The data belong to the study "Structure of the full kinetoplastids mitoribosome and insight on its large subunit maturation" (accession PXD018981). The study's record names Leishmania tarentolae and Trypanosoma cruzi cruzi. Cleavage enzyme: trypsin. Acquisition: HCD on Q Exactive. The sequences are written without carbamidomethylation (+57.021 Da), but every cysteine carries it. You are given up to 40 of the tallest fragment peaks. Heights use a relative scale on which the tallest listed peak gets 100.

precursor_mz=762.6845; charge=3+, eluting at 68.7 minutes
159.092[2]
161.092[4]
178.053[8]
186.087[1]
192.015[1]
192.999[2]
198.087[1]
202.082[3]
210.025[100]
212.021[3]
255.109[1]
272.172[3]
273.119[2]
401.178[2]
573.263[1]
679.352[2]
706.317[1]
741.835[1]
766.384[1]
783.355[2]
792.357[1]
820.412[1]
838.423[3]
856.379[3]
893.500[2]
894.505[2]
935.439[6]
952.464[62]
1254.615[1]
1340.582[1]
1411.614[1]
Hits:
1) DTHNDTNREVSAAATAGASNAAAA (confidence 0.90)
Mods: none
Formula: C89H144N32O39
Intensity explained: 7%
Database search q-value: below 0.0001
Taxon: Leishmania tarentolae
Observed mass: 2285.032 Da
Fragment ions: 161.092 (y2), 706.317 (b13^2), 741.835 (b14^2), 783.355 (b15-18^2), 792.357 (b15^2), 856.379 (b17^2), 1340.582 (b12), 1411.614 (b13)